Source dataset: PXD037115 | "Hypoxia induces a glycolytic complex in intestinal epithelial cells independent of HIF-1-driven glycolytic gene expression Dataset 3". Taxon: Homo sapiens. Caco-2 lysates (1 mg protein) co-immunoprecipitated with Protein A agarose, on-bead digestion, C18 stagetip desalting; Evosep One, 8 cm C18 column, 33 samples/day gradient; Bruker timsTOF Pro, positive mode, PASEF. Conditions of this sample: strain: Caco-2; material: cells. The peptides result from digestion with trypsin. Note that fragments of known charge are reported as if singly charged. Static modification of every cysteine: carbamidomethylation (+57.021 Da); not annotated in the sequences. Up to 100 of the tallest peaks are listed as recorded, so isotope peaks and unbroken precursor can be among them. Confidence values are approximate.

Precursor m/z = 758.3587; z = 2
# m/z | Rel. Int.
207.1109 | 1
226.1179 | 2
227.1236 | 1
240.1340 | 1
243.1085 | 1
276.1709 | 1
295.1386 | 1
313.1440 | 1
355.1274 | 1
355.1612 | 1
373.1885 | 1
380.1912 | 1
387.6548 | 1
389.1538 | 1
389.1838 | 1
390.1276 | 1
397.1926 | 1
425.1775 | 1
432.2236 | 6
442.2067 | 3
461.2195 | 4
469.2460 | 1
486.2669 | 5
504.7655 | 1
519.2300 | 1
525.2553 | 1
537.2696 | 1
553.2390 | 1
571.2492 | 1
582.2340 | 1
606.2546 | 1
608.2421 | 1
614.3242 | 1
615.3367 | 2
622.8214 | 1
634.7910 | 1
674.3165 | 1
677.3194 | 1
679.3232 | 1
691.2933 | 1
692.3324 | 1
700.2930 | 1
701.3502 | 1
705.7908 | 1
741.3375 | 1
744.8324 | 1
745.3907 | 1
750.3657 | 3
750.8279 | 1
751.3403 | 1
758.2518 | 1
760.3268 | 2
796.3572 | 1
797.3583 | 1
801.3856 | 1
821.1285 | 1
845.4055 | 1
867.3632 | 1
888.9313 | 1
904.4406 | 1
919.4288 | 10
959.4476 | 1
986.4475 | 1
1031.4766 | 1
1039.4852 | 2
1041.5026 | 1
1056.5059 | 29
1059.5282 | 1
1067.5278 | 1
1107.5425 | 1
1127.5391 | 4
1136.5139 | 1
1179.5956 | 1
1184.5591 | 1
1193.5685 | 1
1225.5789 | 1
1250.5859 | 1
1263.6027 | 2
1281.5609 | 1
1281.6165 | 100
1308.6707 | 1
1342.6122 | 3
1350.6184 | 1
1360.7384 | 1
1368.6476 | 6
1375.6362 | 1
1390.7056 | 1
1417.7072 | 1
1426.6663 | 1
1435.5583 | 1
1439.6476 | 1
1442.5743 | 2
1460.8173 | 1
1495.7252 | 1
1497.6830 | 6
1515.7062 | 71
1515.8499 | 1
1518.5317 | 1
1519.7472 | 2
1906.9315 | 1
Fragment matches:
486.2669 → y4
614.3242 → y5
701.3502 → y6
845.4055 → y8
959.4476 → y10
1056.5059 → y11
1127.5391 → y12
1184.5591 → y13
1281.6165 → y14
1368.6476 → y15
389.1838 → b4
1039.4852 → y11-NH3
1263.6027 → y14-H2O
442.2067 → b5-H2O
797.3583 → b10-H2O
207.1109 → a2
226.1179 → QP internal
243.1085 → NQ internal
380.1912 → PGAPG internal
Suggested sequence: FSPGAPGGSGSQPNQK, 0.90
Mods: none; Mass error: -5.6 ppm; Matched intensity: 51%; Precursor neutral mass: 1514.703 Da; Order not shown by the fragments: S9-G10, P13-K16